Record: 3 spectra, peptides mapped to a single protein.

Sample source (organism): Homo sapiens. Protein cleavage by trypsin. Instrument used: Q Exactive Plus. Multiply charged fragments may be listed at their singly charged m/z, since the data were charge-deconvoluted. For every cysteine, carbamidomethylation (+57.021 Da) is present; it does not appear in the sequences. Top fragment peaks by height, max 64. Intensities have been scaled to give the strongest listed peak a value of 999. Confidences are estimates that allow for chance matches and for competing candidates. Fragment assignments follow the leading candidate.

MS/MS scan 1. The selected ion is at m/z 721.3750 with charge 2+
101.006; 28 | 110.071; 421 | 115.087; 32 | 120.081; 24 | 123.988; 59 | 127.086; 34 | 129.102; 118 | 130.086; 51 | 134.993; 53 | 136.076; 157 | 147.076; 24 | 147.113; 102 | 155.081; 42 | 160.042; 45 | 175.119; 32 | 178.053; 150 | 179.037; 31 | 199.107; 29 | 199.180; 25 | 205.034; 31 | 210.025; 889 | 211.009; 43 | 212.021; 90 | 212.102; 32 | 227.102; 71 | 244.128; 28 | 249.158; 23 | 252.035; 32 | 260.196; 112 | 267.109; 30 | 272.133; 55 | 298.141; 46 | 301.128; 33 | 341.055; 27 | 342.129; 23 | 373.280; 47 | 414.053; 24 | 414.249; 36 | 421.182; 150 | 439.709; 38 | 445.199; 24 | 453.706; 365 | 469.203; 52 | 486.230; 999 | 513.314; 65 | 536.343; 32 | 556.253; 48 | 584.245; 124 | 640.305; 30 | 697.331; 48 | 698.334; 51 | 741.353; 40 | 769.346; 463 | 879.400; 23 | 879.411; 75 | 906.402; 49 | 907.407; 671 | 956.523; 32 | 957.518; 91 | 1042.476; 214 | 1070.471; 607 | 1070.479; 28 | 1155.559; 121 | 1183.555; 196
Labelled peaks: y1+ +K at 147.11, y2+ +L at 260.20, y3+ +I at 373.28, y4+ +Y at 536.34, y8+ at 956.52, b2+ +RD at 272.13, b4+ +VD at 486.23, b6+ +PG at 640.31, b7+ +E at 769.35, b8+ +H at 906.40, b8++ at 453.71, y1-H2O+ at 129.10, y1-NH3+ at 130.09, b4-NH3+ at 469.20, a7+ at 741.35, int. PGEH at 421.18, int. PGEHY at 584.25, int. PGEHYI at 697.33, imm H at 110.07, imm Y at 136.08
Rank 1: RDVDPGEHYILK
Confidence in the match: 0.99

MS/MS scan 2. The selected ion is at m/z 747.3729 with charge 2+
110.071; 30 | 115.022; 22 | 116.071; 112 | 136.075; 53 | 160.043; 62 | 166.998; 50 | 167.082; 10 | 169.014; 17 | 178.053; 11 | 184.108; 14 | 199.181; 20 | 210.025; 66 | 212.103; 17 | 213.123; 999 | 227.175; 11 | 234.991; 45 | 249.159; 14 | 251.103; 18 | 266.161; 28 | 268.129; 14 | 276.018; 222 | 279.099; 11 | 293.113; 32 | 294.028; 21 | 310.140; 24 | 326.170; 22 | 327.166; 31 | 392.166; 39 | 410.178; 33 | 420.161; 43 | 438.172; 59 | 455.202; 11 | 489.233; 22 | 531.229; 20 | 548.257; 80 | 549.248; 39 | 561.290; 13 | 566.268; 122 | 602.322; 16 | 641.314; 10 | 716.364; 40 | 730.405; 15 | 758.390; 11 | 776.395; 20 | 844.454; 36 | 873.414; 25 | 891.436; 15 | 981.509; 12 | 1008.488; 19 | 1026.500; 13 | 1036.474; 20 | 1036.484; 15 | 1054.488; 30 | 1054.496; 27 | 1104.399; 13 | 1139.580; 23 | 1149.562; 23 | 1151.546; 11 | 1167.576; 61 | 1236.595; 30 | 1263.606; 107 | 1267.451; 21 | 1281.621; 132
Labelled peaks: y1+ +P at 116.07, y2+ +P at 213.12, y3+ +N at 327.17, b4+ at 438.17, b5+ +K at 566.27, b8+ +PID at 891.44, b9+ +Y at 1054.50, b10+ +L at 1167.58, b11+ +N at 1281.62, b11++ at 641.31, y3-NH3+ at 310.14, b4-H2O+ at 420.16, b5-H2O+ at 548.26, b7-H2O+ at 758.39, b8-H2O+ at 873.41, b9-H2O+ at 1036.48, b10-H2O+ at 1149.56, b11-H2O+ at 1263.61, a4+ at 410.18, a9+ at 1026.50, a10+ at 1139.58, int. NP-CO at 184.11, int. NP at 212.10, int. DY-CO at 251.10, int. HK at 266.16, int. DY at 279.10, int. PID at 326.17, int. PIDY at 489.23, int. PIDYL at 602.32, int. PIDYLN at 716.36, imm H at 110.07, imm Y at 136.08
Rank 1: EGNHKPIDYLNPP
Confidence in the match: 0.99

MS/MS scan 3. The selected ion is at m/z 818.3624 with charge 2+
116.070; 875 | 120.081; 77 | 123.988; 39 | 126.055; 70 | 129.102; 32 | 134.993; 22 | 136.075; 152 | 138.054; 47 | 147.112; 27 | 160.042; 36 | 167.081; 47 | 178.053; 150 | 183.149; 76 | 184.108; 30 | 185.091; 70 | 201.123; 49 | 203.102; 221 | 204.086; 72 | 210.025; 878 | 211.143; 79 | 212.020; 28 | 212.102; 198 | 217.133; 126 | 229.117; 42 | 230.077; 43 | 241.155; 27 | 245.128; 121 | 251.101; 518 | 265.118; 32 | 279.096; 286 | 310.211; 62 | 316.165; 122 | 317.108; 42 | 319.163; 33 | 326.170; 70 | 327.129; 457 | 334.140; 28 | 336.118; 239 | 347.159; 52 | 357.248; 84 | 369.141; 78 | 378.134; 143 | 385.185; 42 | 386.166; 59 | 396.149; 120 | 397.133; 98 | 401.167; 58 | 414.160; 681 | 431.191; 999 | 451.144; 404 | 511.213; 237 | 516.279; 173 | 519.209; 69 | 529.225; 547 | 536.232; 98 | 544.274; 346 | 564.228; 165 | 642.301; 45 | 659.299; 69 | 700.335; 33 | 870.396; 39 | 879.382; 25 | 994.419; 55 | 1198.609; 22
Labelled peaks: y1+ +P at 116.07, y2+ +S at 203.10, y5+ +PND at 529.23, y6+ +I at 642.30, b2+ +DY at 279.10, b3+ +G at 336.12, b4+ +D at 451.14, b5+ +L at 564.23, b8+ +PFA at 879.38, b9+ +D at 994.42, y2-H2O+ at 185.09, y4-H2O+ at 414.16, y5-H2O+ at 511.21, a2+ at 251.10, a5+ at 536.23, int. LP-CO at 183.15, int. PN-CO at 184.11, int. DL-CO at 201.12, int. LP at 211.14, int. PN at 212.10, int. PF-CO at 217.13, int. DL at 229.12, int. ND at 230.08, int. PF at 245.13, int. PFA at 316.17, int. NDS at 317.11, int. DLP at 326.17, int. PND at 327.13, int. FAD at 334.14, int. PFAD at 431.19, int. PFADI at 544.27, imm F at 120.08, imm Y at 136.08
Rank 1: DYGDLPFADIPNDSP
Confidence in the match: 0.99

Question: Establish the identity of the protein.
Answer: Arginase-1 (ARG1, P05089).

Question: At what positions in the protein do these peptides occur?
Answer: DYGDLPFADIPNDSP (49-63), RDVDPGEHYILK (180-191), EGNHKPIDYLNPP (309-321).

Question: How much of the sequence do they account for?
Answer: 12% of the sequence (40 out of 322 residues).